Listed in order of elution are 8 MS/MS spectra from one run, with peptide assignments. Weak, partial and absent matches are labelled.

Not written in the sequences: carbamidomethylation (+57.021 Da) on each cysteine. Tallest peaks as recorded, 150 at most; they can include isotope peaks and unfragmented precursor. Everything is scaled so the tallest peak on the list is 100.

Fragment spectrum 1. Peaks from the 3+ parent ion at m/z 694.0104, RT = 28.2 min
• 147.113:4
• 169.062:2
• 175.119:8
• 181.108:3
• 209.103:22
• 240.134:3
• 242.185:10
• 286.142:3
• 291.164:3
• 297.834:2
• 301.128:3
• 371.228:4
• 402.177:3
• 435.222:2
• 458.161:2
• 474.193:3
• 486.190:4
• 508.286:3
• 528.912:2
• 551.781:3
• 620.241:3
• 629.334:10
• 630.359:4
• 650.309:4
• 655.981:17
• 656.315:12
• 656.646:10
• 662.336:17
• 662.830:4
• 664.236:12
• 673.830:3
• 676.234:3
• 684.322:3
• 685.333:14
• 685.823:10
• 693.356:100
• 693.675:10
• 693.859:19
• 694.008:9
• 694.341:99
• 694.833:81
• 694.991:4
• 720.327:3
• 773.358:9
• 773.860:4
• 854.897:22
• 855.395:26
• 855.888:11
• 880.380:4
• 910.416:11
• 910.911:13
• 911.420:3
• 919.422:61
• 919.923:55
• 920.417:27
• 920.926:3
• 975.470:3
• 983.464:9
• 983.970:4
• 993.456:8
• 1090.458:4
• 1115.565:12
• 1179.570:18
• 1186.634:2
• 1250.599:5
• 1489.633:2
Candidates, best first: {"IKEYAERVPGSEYHEGSK at M+1": "fairly high, 90%"}
Modifications: none
Monoisotopic mass: 2078.0069 Da
Backbone bonds with an ion: 7 of 17
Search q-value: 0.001
Order not fixed by the main ion series: A5-E12, Y13-E15, G16-S17
Marked peaks: 147.113: y_1, 242.185: b_2, 291.164: y_3, 371.228: b_3, 655.981: y_17 3+, 656.315: y_17 3+ M+1, 656.646: y_17 3+ M+2, 693.675: prec 3+, 694.008: prec 3+ M+1, 720.327: y_6, 773.358: y_14 2+, 773.860: y_14 2+ M+1, 854.897: y_15 2+, 855.395: y_15 2+ M+1, 910.416: y_16-H2O 2+, 910.911: y_16-H2O 2+ M+1, 911.420: y_16-H2O 2+ M+2, 919.422: y_16 2+, 919.923: y_16 2+ M+1, 920.417: y_16 2+ M+2, 920.926: y_16 2+ M+3, 983.464: y_17 2+, 983.970: y_17 2+ M+1

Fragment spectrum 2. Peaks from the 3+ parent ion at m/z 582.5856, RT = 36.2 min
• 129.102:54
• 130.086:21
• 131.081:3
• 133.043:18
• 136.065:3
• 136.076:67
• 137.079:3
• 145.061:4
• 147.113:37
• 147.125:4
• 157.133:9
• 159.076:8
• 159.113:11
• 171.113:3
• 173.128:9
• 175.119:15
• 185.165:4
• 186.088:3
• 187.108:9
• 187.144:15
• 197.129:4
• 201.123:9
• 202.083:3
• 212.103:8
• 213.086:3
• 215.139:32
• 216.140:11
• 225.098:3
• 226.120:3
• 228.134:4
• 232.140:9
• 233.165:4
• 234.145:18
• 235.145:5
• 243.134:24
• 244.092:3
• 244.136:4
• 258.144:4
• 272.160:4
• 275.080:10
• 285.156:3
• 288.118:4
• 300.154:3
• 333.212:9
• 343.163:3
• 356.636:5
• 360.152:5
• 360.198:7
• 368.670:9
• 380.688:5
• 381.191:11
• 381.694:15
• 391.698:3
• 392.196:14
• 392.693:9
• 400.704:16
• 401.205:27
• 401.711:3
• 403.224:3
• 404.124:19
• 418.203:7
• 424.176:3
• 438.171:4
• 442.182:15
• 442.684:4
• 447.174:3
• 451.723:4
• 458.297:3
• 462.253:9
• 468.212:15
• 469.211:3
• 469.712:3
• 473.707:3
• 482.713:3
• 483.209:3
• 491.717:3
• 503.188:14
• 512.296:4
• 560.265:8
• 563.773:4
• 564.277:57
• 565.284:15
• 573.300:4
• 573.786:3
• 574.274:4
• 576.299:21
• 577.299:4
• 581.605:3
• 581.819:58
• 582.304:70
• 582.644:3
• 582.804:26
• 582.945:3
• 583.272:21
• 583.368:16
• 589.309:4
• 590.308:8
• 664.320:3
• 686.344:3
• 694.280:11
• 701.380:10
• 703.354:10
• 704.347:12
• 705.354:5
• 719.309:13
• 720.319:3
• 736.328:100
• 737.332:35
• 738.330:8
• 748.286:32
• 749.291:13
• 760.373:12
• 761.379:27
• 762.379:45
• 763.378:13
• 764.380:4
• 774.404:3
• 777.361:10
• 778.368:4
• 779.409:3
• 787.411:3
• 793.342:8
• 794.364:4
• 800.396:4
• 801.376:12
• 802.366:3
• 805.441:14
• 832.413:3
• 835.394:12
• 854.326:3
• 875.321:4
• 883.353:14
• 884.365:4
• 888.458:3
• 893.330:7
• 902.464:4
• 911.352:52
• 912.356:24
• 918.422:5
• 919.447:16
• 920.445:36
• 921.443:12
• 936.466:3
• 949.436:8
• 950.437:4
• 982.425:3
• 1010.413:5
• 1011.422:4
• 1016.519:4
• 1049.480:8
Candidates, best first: {"GATSH[Oxidation]YDYVCNEVSK": "medium, 70%"}
Marked peaks: 129.102: y_1-H2O, 130.086: y_1-NH3, 133.043: immonium C(cam), 136.076: immonium Y, 137.079: immonium Y M+1, 147.113: y_1, 212.103: b_3-H2O, 234.145: y_2, 235.145: y_2 M+1, 333.212: y_3, 343.163: int. NEV, 360.152: y_6-NH3 2+, 368.670: y_6 2+, 404.124: int. CNE, 418.203: y_7 2+, 447.174: b_8-H2O 2+, 462.253: y_4, 503.188: int. VCNE, 576.299: y_5, 577.299: y_5 M+1, 719.309: y_6-NH3, 736.328: y_6, 737.332: y_6 M+1, 738.330: y_6 M+2, 748.286: b_7, 749.291: b_7 M+1, 835.394: y_7, 883.353: a_8, 884.365: a_8 M+1, 893.330: b_8-H2O, 911.352: b_8, 912.356: b_8 M+1, 982.425: a_9, 1010.413: b_9, 1011.422: b_9 M+1

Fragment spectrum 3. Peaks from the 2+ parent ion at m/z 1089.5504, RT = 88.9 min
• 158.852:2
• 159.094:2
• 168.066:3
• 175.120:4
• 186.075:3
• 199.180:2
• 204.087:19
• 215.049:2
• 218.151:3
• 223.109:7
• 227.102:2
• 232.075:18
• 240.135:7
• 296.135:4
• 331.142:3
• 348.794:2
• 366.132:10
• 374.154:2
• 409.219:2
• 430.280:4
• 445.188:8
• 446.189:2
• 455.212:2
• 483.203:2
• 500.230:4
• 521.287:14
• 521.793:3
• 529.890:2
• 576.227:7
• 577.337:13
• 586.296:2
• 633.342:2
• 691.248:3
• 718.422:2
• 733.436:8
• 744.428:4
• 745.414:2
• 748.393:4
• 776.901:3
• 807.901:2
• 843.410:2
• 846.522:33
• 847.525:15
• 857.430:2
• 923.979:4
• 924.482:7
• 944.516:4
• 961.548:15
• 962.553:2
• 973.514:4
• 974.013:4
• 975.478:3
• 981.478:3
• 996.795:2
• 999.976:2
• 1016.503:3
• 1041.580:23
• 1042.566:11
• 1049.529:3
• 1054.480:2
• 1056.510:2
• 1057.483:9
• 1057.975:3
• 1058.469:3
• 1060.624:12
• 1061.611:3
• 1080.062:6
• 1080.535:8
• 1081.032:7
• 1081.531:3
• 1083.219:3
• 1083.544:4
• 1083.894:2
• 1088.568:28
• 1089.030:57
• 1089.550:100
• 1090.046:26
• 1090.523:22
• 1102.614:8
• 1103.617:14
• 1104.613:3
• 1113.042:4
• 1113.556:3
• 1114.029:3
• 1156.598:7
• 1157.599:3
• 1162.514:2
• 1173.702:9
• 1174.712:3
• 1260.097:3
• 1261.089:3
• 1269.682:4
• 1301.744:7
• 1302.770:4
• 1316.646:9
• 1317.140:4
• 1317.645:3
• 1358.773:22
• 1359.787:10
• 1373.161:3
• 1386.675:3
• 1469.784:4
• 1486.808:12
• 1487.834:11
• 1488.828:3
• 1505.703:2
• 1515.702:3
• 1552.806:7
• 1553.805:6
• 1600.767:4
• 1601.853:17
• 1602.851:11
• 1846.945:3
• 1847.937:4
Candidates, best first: {"ACVNMDQGGAIVDLRPYVAK at M+1": "high, 99%"}
Modifications: only the fixed ones
Monoisotopic mass: 2176.0769 Da
Backbone bonds with an ion: 14 of 19
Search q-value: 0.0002
Order not fixed by the main ion series: A1-C2, G9-A10, P16-V18, A19-K20
Marked peaks: 218.151: y_2, 232.075: b_2, 331.142: b_3, 445.188: b_4, 446.189: b_4 M+1, 576.227: b_5, 577.337: y_5, 691.248: b_6, 733.436: y_6, 846.522: y_7, 847.525: y_7 M+1, 923.979: y_17 2+, 924.482: y_17 2+ M+1, 944.516: y_8-NH3, 961.548: y_8, 962.553: y_8 M+1, 973.514: y_18 2+, 974.013: y_18 2+ M+1, 1060.624: y_9, 1080.062: prec-H2O 2+, 1080.535: prec-NH3 2+, 1081.032: prec-NH3 2+ M+1, 1081.531: prec-NH3 2+ M+2, 1173.702: y_10, 1174.712: y_10 M+1, 1301.744: y_12, 1358.773: y_13, 1359.787: y_13 M+1, 1469.784: y_14-NH3, 1486.808: y_14, 1600.767: b_15, 1601.853: y_15, 1602.851: y_15 M+1, 1846.945: y_17, 1847.937: y_17 M+1

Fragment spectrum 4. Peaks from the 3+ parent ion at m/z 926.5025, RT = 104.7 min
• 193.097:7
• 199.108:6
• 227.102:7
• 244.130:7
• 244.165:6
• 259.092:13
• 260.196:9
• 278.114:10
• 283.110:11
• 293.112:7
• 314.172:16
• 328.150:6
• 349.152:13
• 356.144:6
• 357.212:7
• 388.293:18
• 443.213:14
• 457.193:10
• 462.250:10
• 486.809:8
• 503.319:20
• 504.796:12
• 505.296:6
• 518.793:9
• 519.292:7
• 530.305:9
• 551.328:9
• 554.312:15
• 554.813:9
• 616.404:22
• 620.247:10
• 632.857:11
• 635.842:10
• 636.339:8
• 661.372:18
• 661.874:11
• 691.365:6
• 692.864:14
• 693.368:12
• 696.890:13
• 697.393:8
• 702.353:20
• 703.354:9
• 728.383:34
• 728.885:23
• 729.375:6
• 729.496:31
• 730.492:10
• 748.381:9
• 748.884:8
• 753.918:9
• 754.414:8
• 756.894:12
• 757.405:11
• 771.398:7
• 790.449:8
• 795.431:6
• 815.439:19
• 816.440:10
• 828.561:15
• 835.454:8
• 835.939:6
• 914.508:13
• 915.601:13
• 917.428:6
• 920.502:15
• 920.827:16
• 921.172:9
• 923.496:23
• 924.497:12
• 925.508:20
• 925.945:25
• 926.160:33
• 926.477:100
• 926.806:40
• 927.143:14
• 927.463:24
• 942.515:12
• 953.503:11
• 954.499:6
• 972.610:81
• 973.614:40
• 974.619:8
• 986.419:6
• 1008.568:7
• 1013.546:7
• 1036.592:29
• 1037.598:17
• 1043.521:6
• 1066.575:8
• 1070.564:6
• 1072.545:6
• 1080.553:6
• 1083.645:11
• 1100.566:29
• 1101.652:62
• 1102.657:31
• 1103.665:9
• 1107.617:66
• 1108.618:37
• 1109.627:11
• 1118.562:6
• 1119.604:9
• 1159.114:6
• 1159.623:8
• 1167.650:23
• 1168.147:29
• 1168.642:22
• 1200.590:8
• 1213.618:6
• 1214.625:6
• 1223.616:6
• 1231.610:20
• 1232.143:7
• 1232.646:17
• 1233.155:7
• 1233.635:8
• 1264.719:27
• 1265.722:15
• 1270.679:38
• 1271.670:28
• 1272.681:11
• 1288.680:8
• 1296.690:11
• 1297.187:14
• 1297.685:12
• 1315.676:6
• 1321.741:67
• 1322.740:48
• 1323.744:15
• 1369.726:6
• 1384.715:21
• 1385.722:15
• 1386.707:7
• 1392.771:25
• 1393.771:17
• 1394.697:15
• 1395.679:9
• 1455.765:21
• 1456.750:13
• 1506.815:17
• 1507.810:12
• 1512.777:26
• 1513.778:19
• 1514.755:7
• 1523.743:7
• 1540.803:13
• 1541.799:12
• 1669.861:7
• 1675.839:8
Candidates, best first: {"ALEEPVRQIAYNAGYEGSVIIDKLK at M+1": "high, 99%"}
Modifications: none
Monoisotopic mass: 2775.4807 Da
Backbone bonds with an ion: 21 of 24
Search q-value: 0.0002
Order not fixed by the main ion series: A1-L2, P5-R7
Marked peaks: 199.108: int. EP-CO, 227.102: int. EP, 244.130: int. DK, 259.092: int. EE, 260.196: y_2, 278.114: int. YN, 293.112: int. YE, 314.172: b_3, 349.152: int. AYN, 356.144: int. EEP, 357.212: int. IDK, 388.293: y_3, 443.213: b_4, 462.250: b_8 2+, 486.809: y_9 2+, 503.319: y_4, 518.793: b_9 2+, 519.292: b_9 2+ M+1, 551.328: y_10 2+, 554.312: b_10 2+, 554.813: b_10 2+ M+1, 616.404: y_5, 632.857: y_11 2+, 635.842: b_11 2+, 636.339: b_11 2+ M+1, 661.372: y_12 2+, 661.874: y_12 2+ M+1, 692.864: b_12 2+, 693.368: b_12 2+ M+1, 696.890: y_13 2+, 697.393: y_13 2+ M+1, 728.383: b_13 2+, 728.885: b_13 2+ M+1, 729.496: y_6, 748.381: b_14-NH3 2+, 748.884: b_14-NH3 2+ M+1, 753.918: y_14 2+, 754.414: y_14 2+ M+1, 756.894: b_14 2+, 795.431: b_7, 828.561: y_7, 835.454: y_15 2+, 915.601: y_8, 920.502: prec-NH3 3+, 923.496: b_8, 924.497: b_8 M+1, 972.610: y_9, 973.614: y_9 M+1, 974.619: y_9 M+2, 1036.592: b_9, 1037.598: b_9 M+1, 1072.545: b_20-NH3 2+, 1083.645: y_10-H2O, 1101.652: y_10, 1102.657: y_10 M+1, 1103.665: y_10 M+2, 1107.617: b_10, 1108.618: b_10 M+1, 1109.627: b_10 M+2, 1159.114: y_21-NH3 2+, 1159.623: y_21-NH3 2+ M+1, 1167.650: y_21 2+, 1168.147: y_21 2+ M+1, 1168.642: y_21 2+ M+2, 1264.719: y_11, 1265.722: y_11 M+1, 1270.679: b_11, 1296.690: y_23 2+, 1297.187: y_23 2+ M+1, 1297.685: y_23 2+ M+2, 1315.676: b_24 2+, 1321.741: y_12, 1322.740: y_12 M+1, 1323.744: y_12 M+2, 1384.715: b_12, 1385.722: b_12 M+1, 1392.771: y_13, 1393.771: y_13 M+1, 1455.765: b_13, 1506.815: y_14, 1507.810: y_14 M+1, 1512.777: b_14, 1513.778: b_14 M+1, 1669.861: y_15, 1675.839: b_15

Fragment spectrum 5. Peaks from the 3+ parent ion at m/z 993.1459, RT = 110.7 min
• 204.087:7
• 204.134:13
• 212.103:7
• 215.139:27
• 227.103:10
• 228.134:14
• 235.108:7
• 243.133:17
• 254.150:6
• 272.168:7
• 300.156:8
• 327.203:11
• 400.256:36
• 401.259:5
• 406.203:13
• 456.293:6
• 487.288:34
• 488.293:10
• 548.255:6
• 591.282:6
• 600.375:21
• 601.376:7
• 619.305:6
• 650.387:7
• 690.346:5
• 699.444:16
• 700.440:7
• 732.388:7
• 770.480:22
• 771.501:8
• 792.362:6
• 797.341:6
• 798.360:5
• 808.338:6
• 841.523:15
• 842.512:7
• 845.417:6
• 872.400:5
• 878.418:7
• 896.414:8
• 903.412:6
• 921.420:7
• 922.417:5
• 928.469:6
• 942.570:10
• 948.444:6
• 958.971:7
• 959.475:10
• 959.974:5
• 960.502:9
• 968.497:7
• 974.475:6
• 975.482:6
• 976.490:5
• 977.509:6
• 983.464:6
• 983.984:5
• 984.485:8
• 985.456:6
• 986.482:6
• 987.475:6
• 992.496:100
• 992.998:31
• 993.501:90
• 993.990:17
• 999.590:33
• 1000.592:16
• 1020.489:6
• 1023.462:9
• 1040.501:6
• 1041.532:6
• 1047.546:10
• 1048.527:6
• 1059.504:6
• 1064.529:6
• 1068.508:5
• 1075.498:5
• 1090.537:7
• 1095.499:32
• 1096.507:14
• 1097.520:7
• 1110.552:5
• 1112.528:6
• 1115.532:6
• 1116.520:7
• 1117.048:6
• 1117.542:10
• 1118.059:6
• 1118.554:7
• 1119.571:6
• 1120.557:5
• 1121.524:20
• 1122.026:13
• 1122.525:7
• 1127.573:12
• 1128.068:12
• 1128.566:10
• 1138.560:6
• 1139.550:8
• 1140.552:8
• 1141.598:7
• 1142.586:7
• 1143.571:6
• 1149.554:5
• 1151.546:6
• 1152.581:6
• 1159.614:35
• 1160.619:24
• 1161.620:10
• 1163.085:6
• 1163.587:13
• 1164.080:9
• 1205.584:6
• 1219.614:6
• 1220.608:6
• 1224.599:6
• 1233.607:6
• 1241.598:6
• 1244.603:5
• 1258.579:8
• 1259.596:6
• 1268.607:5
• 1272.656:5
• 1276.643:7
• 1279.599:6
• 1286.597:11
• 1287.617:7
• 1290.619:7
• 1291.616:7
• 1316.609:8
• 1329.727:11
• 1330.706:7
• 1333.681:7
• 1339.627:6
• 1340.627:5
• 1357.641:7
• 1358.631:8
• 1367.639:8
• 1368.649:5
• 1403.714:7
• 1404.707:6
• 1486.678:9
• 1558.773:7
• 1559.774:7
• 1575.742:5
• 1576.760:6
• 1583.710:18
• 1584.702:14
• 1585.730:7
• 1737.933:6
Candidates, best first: {"EIYFDEVKDFAECGLCGTAAVISPVGK at M+2": "high, 99%"}
Modifications: only the fixed ones
Monoisotopic mass: 2974.4092 Da
Backbone bonds with an ion: 19 of 26
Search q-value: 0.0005
Order not fixed by the main ion series: E1-I2, F4-E6, K8-D9, G14-L15, P24-V25, G26-K27
Marked peaks: 204.134: y_2, 215.139: a_2, 243.133: b_2, 254.150: int. PVG, 400.256: y_4, 401.259: y_4 M+1, 406.203: b_3, 487.288: y_5, 488.293: y_5 M+1, 600.375: y_6, 601.376: y_6 M+1, 699.444: y_7, 770.480: y_8, 797.341: b_6, 841.523: y_9, 845.417: y_17 2+, 896.414: b_7, 942.570: y_10, 986.482: prec-H2O 3+, 999.590: y_11, 1000.592: y_11 M+1, 1040.501: y_20 2+, 1121.524: b_9-H2O, 1122.525: b_9-H2O M+1, 1139.550: b_9, 1140.552: b_9 M+1, 1141.598: y_12-H2O, 1142.586: y_12-NH3, 1159.614: y_12, 1160.619: y_12 M+1, 1161.620: y_12 M+2, 1268.607: b_10-H2O, 1276.643: y_24-H2O 2+, 1279.599: b_23-H2O 2+, 1286.597: b_10, 1329.727: y_14, 1339.627: b_11-H2O, 1340.627: b_11-H2O M+1, 1357.641: b_11, 1358.631: y_25-NH3 2+, 1486.678: b_12

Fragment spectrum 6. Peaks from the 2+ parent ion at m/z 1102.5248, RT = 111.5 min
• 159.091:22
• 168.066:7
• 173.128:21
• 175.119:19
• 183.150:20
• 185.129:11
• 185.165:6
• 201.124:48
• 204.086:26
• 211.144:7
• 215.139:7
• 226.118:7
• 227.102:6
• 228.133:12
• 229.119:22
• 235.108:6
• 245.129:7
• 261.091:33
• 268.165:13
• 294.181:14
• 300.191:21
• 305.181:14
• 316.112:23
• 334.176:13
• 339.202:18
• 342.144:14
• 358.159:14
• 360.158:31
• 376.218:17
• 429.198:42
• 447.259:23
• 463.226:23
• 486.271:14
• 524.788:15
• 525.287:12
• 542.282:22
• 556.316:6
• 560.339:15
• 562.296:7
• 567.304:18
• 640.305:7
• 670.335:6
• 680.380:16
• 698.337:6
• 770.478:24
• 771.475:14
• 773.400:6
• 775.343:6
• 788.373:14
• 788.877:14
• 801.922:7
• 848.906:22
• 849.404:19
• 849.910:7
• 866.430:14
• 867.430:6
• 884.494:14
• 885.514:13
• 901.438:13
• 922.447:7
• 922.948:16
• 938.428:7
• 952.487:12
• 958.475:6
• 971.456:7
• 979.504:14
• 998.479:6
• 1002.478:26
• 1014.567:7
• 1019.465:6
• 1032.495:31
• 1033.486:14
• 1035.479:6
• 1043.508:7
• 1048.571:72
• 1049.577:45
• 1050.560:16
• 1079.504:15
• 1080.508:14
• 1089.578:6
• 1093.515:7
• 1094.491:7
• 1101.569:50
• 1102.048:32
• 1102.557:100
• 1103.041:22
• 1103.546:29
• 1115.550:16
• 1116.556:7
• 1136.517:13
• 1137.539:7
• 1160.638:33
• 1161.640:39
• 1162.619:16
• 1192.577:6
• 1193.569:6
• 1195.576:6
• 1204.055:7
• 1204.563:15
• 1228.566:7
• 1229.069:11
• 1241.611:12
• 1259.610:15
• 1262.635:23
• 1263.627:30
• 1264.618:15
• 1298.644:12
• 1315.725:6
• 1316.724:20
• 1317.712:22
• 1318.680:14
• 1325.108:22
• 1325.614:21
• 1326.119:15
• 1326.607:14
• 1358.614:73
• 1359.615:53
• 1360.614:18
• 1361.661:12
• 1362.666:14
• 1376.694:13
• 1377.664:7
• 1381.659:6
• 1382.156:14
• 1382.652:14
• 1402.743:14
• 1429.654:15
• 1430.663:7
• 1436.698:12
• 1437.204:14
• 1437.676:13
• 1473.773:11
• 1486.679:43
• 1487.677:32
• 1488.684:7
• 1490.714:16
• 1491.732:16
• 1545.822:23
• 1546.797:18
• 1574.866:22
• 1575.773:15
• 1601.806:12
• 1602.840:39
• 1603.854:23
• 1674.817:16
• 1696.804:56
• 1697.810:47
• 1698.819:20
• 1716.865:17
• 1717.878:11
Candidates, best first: {"EMVFPIGAPNDGFAQYFSGR at M+1": "fairly high, 90%"}
Modifications: none
Monoisotopic mass: 2202.0204 Da
Backbone bonds with an ion: 9 of 19
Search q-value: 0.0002
Order not fixed by the main ion series: E1-M2, P5-I6, P9-D11, F13-G19
Marked peaks: 175.119: y_1, 261.091: b_2, 342.144: b_3-H2O, 360.158: b_3, 848.906: y_16 2+, 849.404: y_16 2+ M+1, 849.910: y_16 2+ M+2, 922.447: y_17 2+, 922.948: y_17 2+ M+1, 1032.495: y_9, 1093.515: prec-NH3 2+, 1228.566: b_12, 1358.614: y_12, 1359.615: y_12 M+1, 1360.614: y_12 M+2, 1429.654: y_13, 1430.663: y_13 M+1, 1486.679: y_14, 1487.677: y_14 M+1, 1488.684: y_14 M+2, 1696.804: y_16, 1697.810: y_16 M+1, 1698.819: y_16 M+2

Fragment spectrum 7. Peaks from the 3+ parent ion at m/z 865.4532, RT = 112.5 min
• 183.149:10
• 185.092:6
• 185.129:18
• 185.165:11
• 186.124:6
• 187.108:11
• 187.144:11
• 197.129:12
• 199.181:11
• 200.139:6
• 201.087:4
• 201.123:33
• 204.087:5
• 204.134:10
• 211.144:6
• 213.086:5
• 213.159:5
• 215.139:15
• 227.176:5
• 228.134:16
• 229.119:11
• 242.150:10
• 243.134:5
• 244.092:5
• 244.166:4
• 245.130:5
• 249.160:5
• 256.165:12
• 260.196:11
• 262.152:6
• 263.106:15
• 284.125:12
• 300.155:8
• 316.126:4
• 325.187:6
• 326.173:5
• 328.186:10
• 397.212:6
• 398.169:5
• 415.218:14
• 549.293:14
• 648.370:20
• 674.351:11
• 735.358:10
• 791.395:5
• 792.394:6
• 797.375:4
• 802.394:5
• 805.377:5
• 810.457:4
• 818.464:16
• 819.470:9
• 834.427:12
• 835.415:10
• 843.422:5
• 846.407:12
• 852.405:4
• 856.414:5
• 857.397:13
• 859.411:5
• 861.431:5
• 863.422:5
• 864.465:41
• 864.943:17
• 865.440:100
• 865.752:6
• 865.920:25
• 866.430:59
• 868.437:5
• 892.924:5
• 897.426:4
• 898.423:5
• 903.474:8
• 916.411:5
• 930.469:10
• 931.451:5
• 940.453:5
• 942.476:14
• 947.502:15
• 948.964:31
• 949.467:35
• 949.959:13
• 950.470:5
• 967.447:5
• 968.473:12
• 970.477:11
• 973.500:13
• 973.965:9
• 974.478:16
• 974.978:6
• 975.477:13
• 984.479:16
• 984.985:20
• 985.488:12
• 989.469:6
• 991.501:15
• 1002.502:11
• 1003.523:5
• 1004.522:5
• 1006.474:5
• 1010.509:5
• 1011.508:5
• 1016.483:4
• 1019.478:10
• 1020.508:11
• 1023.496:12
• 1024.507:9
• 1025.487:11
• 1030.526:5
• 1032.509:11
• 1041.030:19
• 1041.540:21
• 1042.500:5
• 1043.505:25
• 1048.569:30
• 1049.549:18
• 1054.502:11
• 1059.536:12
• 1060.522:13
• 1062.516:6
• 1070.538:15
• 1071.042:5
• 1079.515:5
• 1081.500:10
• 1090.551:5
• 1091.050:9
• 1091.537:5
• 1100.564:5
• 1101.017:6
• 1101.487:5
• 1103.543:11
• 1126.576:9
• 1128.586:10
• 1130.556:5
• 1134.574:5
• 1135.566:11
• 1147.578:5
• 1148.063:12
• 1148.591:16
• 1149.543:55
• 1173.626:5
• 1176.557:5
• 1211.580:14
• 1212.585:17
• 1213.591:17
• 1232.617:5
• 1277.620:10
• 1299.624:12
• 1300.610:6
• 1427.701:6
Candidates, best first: {"AIAIGSPLGTEYAN[Deamidated]SVTEGIVSSLSR at M+1": "fairly high, 85%"}
Modifications: deamidation on N14
Monoisotopic mass: 2592.3283 Da
Backbone bonds with an ion: 11 of 25
Order not fixed by the main ion series: A1-I2, I4-S6, P7-E11, A13-V16, G19-I20, S22-L24, S25-R26
Marked peaks: 185.129: b_2, 245.130: y_2-NH3, 256.165: b_3, 262.152: y_2, 549.293: y_5, 648.370: y_6, 792.394: y_15 2+, 818.464: y_8, 819.470: y_8 M+1, 947.502: y_9, 1032.509: y_20-NH3 2+, 1041.030: y_20 2+, 1041.540: y_20 2+ M+1, 1048.569: y_10, 1173.626: b_12

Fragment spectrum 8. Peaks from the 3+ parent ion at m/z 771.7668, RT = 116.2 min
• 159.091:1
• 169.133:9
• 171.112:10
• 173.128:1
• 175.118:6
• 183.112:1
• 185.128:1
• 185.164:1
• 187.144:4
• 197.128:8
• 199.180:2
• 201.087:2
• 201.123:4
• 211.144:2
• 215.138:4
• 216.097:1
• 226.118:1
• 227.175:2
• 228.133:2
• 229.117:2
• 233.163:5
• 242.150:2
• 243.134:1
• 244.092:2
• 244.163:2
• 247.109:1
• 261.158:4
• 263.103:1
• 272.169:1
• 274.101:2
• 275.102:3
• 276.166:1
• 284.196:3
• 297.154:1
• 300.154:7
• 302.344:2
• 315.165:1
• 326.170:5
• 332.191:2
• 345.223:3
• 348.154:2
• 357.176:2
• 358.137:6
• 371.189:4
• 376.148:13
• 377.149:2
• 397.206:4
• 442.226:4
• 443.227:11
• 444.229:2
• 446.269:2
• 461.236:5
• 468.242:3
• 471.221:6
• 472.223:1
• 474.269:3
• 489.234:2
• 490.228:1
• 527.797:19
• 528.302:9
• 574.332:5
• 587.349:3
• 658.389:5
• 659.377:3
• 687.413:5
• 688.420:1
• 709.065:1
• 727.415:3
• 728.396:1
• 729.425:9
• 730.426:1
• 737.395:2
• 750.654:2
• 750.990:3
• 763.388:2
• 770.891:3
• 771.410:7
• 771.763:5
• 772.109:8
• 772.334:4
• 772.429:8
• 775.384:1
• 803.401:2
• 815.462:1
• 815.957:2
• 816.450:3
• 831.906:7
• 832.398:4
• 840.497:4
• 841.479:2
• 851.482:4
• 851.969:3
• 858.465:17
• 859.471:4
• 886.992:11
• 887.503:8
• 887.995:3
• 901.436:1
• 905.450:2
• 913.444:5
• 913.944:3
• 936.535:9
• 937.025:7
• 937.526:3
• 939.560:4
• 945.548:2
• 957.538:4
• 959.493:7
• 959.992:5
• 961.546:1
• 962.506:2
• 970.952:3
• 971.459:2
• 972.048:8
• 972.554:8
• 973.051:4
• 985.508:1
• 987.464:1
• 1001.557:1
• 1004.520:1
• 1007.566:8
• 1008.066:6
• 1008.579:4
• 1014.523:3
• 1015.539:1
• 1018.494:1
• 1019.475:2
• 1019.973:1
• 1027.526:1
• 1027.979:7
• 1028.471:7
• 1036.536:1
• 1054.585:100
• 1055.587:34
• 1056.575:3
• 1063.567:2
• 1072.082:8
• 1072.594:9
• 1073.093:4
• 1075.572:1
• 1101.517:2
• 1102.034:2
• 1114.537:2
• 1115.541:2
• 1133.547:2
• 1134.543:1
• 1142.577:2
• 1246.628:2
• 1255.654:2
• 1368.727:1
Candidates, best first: {"GIEAAVAAAVEELKVIAQPVANK with a sodium ion in place of a proton (+21.982 Da); the site is not settled": "fairly high, 90%"}
Marked peaks: 171.112: b_2, 242.150: int. AAV, 261.158: y_2, 284.196: int. VIA, 297.154: int. AQP, 300.154: b_3, 315.165: y_3-NH3, 332.191: y_3, 371.189: b_4, 442.226: b_5, 727.415: y_7, 728.396: b_15-H2O 2+, 737.395: b_15 2+, 771.763: prec 3+, 815.957: y_15 2+, 840.497: y_8, 851.482: y_16 2+, 886.992: y_17 2+, 936.535: y_18 2+, 939.560: y_9, 972.048: y_19 2+, 972.554: y_19 2+ M+1, 973.051: y_19 2+ M+2, 1007.566: y_20 2+, 1008.066: y_20 2+ M+1, 1063.567: y_21-NH3 2+, 1072.082: y_21 2+, 1075.572: b_22-NH3 2+, 1133.547: b_12, 1134.543: b_12 M+1, 1246.628: b_13

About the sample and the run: Peptides were produced with trypsin as the protease.